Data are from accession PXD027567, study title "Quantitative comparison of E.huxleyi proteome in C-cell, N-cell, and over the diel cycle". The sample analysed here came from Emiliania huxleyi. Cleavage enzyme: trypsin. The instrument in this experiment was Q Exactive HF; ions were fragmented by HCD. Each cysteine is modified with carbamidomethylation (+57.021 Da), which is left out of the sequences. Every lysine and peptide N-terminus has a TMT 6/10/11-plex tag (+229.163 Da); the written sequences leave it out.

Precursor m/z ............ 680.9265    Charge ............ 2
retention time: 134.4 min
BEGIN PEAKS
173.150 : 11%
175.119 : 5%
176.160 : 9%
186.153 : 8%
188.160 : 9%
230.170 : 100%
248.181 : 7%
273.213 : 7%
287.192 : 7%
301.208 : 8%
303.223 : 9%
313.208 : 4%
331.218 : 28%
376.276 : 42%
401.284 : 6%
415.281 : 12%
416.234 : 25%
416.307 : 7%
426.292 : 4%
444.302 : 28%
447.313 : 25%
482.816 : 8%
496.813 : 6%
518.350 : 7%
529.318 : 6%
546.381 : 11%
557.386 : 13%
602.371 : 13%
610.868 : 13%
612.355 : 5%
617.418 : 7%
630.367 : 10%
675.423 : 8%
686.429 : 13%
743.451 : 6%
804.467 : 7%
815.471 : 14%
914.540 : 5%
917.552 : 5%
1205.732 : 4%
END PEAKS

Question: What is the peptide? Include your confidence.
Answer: TLIEEVAK
How sure: 99%

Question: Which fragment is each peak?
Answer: 230.170 is intact tag, 303.223 is a1, 331.218 is b1, 376.276 is y1, 416.307 is a2, 426.292 is b2-H2O, 444.302 is b2, 447.313 is y2, 546.381 is y3, 557.386 is b3, 675.423 is y4, 686.429 is b4, 804.467 is y5, 815.471 is b5, 914.540 is b6, 917.552 is y6